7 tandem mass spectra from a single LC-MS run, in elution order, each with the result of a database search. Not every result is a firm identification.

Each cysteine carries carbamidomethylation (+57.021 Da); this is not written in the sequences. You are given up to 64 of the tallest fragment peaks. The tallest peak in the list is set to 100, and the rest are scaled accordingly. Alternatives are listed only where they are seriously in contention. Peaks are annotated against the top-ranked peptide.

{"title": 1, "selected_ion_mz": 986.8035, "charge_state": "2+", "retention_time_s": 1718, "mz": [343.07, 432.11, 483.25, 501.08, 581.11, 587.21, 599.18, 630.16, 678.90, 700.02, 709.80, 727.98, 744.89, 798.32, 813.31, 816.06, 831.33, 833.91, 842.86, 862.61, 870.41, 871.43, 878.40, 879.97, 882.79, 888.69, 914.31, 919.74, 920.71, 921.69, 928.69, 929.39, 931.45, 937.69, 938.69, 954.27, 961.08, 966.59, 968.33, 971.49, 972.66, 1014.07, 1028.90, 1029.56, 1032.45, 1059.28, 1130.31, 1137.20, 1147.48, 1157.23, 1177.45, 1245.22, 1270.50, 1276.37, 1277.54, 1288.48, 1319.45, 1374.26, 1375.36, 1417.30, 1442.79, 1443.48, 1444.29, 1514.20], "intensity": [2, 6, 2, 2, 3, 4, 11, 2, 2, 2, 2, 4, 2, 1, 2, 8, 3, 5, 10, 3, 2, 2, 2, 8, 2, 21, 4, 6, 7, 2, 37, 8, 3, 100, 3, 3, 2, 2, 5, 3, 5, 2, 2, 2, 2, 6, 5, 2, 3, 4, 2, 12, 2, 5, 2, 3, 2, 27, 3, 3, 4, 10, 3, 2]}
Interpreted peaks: none made
Best match: no reliable match
Precursor neutral mass: 1971.592 Da

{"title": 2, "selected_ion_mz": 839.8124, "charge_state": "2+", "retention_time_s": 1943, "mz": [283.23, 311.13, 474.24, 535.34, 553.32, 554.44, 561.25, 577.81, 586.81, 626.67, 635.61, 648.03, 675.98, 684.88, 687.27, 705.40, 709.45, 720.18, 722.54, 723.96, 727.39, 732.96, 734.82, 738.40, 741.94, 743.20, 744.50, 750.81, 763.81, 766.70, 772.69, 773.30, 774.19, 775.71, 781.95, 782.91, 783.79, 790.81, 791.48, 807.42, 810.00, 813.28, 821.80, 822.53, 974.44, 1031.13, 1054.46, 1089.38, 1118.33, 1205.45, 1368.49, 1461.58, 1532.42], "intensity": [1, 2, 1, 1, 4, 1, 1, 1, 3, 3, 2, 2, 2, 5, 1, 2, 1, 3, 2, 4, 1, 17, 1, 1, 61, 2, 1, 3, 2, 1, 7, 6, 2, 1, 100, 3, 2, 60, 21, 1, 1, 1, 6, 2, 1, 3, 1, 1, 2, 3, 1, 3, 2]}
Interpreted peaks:
m/z 553.32: y5+
m/z 554.44: y5+ iso1
m/z 635.61: y12-H3PO4++
m/z 684.88: y12++
m/z 709.45: y7-H3PO4+
m/z 720.18: y6+
m/z 790.81: parent-H3PO4++
m/z 1031.13: y9+
m/z 1118.33: y10+
m/z 1461.58: b12+
m/z 1532.42: b13+
Best match: FYYSSGS[Phospho]SS[Phospho]PTHAK (probable, 85%); alternatively FYYSSGS[Phospho]S[Phospho]SPTHAK (unlikely, 5%); alternatively FYYSSGSS[Phospho]S[Phospho]PTHAK (unlikely, 5%)
Theoretical neutral mass: 1677.6113 Da
Species: Mus musculus
Precursor neutral mass: 1677.610 Da

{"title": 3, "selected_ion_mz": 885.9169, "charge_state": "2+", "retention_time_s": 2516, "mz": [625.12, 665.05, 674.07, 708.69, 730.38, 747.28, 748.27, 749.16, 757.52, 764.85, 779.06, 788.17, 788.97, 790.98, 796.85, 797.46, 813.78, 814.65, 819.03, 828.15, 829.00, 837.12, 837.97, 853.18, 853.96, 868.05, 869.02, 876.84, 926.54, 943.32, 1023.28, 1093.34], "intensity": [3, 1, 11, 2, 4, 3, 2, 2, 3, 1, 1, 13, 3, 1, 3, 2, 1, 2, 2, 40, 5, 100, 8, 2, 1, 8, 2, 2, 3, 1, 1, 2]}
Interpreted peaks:
m/z 674.07: y11++
m/z 730.38: y6+
m/z 747.28: b7-H3PO4+
m/z 748.27: b7-H3PO4+ iso1
m/z 757.52: y12++
m/z 828.15: b7-NH3+
m/z 829.00: b7-NH3+ iso1
m/z 837.12: parent-H3PO4++
m/z 926.54: y8+
m/z 943.32: b9-H3PO4+
Best match: GSLS[Phospho]PRS[Phospho]PVSNLQLR (confident, 98%)
Theoretical neutral mass: 1769.8227 Da
Species: Mus musculus
Precursor neutral mass: 1769.819 Da

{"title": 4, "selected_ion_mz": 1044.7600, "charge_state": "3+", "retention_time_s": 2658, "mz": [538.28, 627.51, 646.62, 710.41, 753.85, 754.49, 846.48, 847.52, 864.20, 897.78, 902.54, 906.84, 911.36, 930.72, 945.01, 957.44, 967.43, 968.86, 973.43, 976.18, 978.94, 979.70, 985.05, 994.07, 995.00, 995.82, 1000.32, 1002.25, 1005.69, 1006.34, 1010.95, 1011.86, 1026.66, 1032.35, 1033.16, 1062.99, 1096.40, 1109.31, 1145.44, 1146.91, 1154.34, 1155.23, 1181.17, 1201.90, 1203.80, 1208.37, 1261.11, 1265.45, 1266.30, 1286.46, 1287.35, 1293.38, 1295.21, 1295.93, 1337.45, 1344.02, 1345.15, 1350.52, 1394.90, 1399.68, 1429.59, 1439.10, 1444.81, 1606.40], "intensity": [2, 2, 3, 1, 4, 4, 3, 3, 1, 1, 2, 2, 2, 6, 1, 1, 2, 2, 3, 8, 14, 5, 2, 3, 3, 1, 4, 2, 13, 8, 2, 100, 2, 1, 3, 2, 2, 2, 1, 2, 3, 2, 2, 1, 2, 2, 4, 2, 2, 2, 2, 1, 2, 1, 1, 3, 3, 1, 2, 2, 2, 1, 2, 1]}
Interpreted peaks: none made
Best match: none found
Precursor neutral mass: 3131.258 Da

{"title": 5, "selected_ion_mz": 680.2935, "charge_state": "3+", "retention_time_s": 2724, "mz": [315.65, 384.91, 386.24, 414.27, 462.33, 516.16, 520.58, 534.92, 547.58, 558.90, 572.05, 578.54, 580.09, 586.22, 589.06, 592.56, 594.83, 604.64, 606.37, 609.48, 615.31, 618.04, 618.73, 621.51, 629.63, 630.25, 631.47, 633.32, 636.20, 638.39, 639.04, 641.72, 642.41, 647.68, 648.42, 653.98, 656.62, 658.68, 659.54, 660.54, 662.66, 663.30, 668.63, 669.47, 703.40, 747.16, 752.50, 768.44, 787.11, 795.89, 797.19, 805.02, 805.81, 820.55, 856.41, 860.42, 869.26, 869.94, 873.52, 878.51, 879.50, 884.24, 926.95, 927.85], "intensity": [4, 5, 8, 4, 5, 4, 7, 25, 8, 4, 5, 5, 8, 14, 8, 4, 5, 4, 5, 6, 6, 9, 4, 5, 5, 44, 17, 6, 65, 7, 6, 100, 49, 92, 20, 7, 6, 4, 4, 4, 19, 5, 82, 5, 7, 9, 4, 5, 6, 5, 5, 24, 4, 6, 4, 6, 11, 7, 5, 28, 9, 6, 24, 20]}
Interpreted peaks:
m/z 462.33: y4+
m/z 534.92: y10++ or b9++
m/z 586.22: y16+++
m/z 630.25: y6+
m/z 647.68: parent-H3PO4+++
m/z 668.63: y12++
m/z 703.40: b6+
m/z 805.02: y15++
m/z 878.51: y16++
m/z 926.95: y17++
Best match: WPFSGKTS[Phospho]PSSS[Phospho]PASLSR (likely, 80%); alternatively WPFS[Phospho]GKTSPSSS[Phospho]PASLSR (unlikely, 5%)
Species: Mus musculus
Precursor neutral mass: 2037.859 Da

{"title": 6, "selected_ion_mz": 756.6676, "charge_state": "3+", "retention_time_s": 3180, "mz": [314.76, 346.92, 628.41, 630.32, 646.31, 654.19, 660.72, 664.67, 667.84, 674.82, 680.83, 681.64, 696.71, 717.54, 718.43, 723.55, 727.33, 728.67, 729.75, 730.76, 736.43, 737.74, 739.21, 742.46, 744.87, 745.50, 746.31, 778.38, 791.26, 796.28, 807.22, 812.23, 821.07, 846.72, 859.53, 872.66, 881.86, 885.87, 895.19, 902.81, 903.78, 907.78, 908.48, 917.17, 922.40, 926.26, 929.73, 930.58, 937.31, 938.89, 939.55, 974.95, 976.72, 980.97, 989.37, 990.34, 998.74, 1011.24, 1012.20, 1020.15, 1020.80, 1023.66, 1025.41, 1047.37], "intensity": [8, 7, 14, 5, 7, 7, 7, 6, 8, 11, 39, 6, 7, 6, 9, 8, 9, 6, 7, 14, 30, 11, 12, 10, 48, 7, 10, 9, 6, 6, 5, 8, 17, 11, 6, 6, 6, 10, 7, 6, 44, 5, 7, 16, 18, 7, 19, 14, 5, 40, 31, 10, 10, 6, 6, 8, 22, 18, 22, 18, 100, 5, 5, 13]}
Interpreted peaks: none made
Best match: no reliable match
Precursor neutral mass: 2266.981 Da

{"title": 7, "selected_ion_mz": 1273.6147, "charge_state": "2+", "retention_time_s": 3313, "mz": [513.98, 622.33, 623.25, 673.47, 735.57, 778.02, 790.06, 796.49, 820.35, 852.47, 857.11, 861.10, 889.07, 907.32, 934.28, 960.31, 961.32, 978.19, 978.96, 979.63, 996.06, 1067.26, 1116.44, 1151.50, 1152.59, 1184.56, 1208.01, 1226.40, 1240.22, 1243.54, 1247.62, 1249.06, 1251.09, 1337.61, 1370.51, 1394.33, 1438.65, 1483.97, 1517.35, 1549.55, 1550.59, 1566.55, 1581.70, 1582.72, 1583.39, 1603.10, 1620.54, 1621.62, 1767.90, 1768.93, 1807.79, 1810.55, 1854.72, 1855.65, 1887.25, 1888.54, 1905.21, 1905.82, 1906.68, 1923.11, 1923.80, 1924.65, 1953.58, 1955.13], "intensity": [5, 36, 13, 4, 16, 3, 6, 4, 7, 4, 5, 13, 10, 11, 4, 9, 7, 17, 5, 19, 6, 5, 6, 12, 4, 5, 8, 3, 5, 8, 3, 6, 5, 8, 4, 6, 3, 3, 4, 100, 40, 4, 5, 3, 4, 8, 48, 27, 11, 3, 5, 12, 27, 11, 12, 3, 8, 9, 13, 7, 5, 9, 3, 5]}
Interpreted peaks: none made
Best match: none found
Precursor neutral mass: 2545.215 Da

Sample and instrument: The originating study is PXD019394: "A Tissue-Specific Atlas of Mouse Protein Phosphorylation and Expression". Taxonomy: Mus musculus. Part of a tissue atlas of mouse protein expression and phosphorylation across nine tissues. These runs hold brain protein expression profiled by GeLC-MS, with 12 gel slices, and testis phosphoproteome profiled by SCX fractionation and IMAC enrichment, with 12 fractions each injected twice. The sample: run type: fraction series; material: testis; extract: phosphopeptides, SCX-IMAC enrichment; fraction: 5. Digestion of the proteins employed trypsin. Fragmentation was carried out by CID, with LTQ Orbitrap as the instrument. Fragment m/z values are accurate only to about 0.5.